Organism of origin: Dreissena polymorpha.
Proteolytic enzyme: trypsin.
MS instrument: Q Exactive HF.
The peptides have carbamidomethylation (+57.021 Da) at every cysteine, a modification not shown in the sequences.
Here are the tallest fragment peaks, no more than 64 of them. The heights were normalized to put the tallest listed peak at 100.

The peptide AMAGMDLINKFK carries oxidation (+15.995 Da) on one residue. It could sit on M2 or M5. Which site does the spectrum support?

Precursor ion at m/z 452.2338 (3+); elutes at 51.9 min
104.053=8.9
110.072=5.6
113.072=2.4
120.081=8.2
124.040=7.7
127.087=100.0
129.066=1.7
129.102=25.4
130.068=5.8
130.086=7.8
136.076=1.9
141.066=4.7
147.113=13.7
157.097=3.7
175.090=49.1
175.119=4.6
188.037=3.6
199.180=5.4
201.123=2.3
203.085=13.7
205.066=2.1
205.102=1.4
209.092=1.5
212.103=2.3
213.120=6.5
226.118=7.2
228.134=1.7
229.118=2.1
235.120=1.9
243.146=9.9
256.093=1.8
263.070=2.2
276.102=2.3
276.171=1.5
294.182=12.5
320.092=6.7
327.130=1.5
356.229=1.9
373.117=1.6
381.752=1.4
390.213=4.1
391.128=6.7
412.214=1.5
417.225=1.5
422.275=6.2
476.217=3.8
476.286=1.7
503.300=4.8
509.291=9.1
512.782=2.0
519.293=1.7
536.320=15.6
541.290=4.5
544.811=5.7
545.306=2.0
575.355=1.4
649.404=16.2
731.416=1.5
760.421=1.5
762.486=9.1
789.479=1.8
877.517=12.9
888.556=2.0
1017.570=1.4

The site turns out to be M5: AMAGM[Oxidation]DLINKFK. For b(2) at 203.085, y(8)^2 at 512.782 and y(9)^2 at 541.290, M5 gives a match and placement on M2 gives none.

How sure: 0.99
Assignments: 147.11 -> y(1) | 294.18 -> y(2) | 422.28 -> y(3) | 536.32 -> y(4) | 649.40 -> y(5) | 762.49 -> y(6) | 381.75 -> y(6)^2 | 877.52 -> y(7) | 512.78 -> y(8)^2 | 541.29 -> y(9)^2 | 203.09 -> b(2) | 129.10 -> y(1)-18 | 130.09 -> y(1)-17 | 276.17 -> y(2)-18 | 519.29 -> y(4)-17 | 1017.57 -> y(9)-64 | 509.29 -> y(9)-64^2 | 175.09 -> a(2) | 276.10 -> int(AGM[Oxidation]) | 320.09 -> int(GM[Oxidation]D) | 356.23 -> int(INK) | 390.21 -> int(NKF) | 391.13 -> int(AGM[Oxidation]D) | 503.30 -> int(INKF) | 104.05 -> imm M | 120.08 -> imm F